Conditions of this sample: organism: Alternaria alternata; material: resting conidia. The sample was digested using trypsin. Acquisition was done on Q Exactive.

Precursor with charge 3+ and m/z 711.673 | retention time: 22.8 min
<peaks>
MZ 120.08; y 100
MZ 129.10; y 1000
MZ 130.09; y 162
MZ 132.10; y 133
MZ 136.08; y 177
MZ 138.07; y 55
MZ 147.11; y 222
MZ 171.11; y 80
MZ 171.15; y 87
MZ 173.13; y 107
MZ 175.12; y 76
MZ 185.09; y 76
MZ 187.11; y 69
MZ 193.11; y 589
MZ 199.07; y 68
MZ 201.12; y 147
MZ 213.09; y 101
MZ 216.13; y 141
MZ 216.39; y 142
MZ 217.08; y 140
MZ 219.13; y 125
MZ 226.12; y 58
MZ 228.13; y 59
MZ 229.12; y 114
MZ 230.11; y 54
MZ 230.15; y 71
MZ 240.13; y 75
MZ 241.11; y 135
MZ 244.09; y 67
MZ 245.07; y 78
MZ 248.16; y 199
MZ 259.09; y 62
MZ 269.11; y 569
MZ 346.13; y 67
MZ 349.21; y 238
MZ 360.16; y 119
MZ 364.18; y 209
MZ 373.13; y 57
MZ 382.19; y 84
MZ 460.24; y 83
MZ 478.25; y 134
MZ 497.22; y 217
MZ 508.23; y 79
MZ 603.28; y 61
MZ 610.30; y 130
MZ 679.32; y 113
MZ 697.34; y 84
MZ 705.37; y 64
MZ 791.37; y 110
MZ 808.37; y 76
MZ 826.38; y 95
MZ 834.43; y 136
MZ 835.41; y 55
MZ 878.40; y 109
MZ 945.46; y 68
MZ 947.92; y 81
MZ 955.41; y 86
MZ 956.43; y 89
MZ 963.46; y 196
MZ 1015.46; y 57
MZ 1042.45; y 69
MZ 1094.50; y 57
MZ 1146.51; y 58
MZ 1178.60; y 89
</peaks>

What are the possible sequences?
- HMIDLSEESKEENIETTK: confident

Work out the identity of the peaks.
y1-H2O+ = 129.10, y1-NH3+ = 130.09, y1+ = 147.11, int LS-CO = 173.13, int SE-H2O = 199.07, int LS = 201.12, int SK = 216.13, int SE = 217.08, int NI = 228.13, int ID = 229.12, y2-H2O+ = 230.15, a2+ = 241.11, int EN = 244.09, y2+ = 248.16, int EE = 259.09, b2+ = 269.11, int SEE = 346.13, y3+ = 349.21, int MID = 360.16, b3-H2O+ = 364.18, int EEN = 373.13, b3+ = 382.19, y4-H2O+ = 460.24, y4+ = 478.25, b4+ = 497.22, b5+ = 610.30, b6-H2O+ = 679.32, b6+ = 697.34, b7-H2O+ = 808.37, b7+ = 826.38, y7+ = 834.43, b8+ = 955.41, y8+ = 963.46, b9+ = 1042.45

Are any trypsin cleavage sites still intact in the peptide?
The count is 1, after K10.

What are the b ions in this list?
b2, b3, b4, b5, b6, b7, b8 and b9.

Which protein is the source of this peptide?
Fructose-bisphosphate aldolase (AA0117_g1477, A0A4Q4NSZ7, Alternaria alternata), residues 143 to 160 (other genes whose proteins hold it: 1).

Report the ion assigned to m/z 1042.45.
The identity of the m/z 1042.45 peak is b9+: the first 9 residues (HMIDLSEES), charge 1+.